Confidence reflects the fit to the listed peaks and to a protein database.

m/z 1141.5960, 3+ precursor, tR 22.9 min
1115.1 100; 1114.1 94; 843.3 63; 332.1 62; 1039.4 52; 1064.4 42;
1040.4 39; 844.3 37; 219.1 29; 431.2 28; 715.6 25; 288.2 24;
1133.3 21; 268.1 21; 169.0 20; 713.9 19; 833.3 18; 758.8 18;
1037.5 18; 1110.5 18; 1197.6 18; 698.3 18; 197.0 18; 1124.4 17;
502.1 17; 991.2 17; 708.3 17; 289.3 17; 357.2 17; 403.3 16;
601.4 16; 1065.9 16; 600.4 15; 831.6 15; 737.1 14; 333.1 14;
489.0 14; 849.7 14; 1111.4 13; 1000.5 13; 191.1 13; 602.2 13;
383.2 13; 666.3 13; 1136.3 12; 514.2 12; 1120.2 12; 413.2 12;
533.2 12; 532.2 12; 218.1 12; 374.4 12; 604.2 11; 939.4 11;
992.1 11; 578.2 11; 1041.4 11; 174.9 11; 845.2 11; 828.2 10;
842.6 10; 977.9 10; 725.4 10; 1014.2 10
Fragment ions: [(218.1, "y2"), (843.3, "y8"), (1039.4, "y10"), (1110.5, "y11"), (1197.6, "y12"), (698.3, "y14^2"), (1000.5, "y21^2"), (219.1, "b2"), (332.1, "b3"), (431.2, "b4"), (532.2, "b5"), (357.2, "y4-NH3"), (514.2, "b5-H2O"), (191.1, "a2"), (1064.4, "y22^2 or b11-H2O"), (844.3, "y8+i"), (1040.4, "y10+i"), (1111.4, "y11+i")]
Putative peptide: SMIVTSSSTSTITKPAPAPVAPTSAPVPEQN(deam)GVAK (confidence 95%)
Molecular formula: C148H248N38O52S
Mass error: +0.3 ppm
Share of listed intensity explained: 37%

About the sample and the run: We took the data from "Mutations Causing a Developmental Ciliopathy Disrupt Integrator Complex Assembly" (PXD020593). The study covers Drosophila melanogaster and Homo sapiens. Peptides were generated by digestion with trypsin. Recorded on Orbitrap Fusion. MS2 resolution: low (0.5 m/z tolerance).